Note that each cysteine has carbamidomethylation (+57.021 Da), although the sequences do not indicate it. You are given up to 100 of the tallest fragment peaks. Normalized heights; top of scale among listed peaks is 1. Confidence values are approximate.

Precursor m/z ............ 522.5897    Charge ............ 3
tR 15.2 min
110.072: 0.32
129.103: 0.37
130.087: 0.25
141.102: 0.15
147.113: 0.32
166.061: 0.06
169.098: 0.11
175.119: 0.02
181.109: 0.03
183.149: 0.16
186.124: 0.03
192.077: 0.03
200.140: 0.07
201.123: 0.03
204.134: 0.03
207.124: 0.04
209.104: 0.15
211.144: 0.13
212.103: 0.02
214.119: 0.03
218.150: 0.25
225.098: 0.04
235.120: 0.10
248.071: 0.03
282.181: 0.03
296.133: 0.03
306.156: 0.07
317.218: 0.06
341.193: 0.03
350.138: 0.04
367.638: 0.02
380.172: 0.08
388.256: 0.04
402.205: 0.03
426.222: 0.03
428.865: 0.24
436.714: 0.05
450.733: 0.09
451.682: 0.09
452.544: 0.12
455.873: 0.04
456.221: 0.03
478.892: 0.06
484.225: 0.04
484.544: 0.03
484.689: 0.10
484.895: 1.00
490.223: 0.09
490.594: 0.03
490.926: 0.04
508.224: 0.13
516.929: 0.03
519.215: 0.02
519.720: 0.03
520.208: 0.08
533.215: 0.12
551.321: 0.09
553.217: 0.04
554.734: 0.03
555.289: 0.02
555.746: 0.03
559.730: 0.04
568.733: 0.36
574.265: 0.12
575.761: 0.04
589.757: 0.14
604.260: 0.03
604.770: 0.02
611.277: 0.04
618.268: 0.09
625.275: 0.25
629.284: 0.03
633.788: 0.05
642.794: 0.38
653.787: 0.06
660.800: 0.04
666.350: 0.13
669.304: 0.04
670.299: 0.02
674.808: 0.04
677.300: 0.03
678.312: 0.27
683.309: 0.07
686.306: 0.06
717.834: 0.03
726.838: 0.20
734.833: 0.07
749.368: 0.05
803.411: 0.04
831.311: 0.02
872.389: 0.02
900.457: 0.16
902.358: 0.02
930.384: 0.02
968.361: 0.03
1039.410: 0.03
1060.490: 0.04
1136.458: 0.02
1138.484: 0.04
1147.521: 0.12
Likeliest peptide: LPAHSCPHDYAVAK, firm
Formula: C69H104N20O20S
Mass error: +1.0 ppm
Intensity explained: 72%
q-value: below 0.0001
Organism: Photorhabdus laumondii
Neutral mass: 1564.747 Da
Fragment ions:
| m/z | ion |
|---|---|
| 110.072 | imm(H) |
| 129.103 | y1-H2O |
| 130.087 | y1-NH3 |
| 141.102 | int PA-CO |
| 147.113 | y1 |
| 169.098 | int PA |
| 181.109 | int AH-CO |
| 183.149 | a2 |
| 200.140 | y2-H2O |
| 201.123 | y2-NH3 |
| 207.124 | int PH-CO |
| 209.104 | int AH |
| 211.144 | b2 |
| 218.150 | y2 |
| 225.098 | int HS |
| 235.120 | int PH |
| 248.071 | int SC |
| 282.181 | b3 |
| 296.133 | int AHS |
| 306.156 | int PAH |
| 317.218 | y3 |
| 350.138 | int DYA |
| 388.256 | y4 |
| 402.205 | y7^2+ |
| 428.865 | y11^3+ |
| 450.733 | y8^2+ |
| 452.544 | y12^3+ |
| 484.895 | y13^3+ |
| 508.224 | b9^2+ |
| 551.321 | y5 |
| 553.217 | int PAHSC |
| 574.265 | y10^2+ |
| 589.757 | b10^2+ |
| 625.275 | b11^2+ |
| 633.788 | y11-H2O^2+ |
| 642.794 | y11^2+ |
| 666.350 | y6 |
| 669.304 | y12-H2O^2+ |
| 674.808 | b12^2+ |
| 678.312 | y12^2+ |
| 683.309 | int PHDYAV |
| 717.834 | y13-H2O^2+ |
| 726.838 | y13^2+ |
| 803.411 | y7 |
| 900.457 | y8 |
| 1060.490 | y9 |
| 1147.521 | y10 |

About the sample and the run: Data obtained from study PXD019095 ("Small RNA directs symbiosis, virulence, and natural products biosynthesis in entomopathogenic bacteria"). The sample under study is from Photorhabdus laumondii. Peptides were generated by digestion with trypsin. Note that the instrument was Q Exactive.